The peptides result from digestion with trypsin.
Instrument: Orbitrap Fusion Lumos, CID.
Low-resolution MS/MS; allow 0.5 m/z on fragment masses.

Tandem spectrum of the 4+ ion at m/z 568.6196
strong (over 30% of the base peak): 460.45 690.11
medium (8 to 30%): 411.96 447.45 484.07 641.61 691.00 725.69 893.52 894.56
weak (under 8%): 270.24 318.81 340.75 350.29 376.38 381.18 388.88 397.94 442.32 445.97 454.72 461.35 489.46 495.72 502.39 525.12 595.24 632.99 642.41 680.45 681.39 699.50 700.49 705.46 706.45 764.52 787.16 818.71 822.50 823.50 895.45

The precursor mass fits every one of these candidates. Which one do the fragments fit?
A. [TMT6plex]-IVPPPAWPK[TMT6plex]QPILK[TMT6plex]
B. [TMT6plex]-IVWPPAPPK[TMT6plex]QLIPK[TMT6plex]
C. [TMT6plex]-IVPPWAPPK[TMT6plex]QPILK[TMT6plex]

The answer is C. Matching b and y ions: 8 for A, 12 for B and 14 for C.

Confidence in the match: 0.99
Ion assignments: 376.38: y1, 489.46: y2, 699.50: y4, 350.29: y4++, 641.61: y7++, 690.11: y8++, 460.45: y8+++, 725.69: y9++, 484.07: y9+++, 442.32: b2, 822.50: b5, 411.96: b5++, 893.52: b6, 447.45: b6++, 495.72: b7++, 787.16: b10++, 700.49: y4 isotope, 823.50: b5 isotope, 894.56: b6 isotope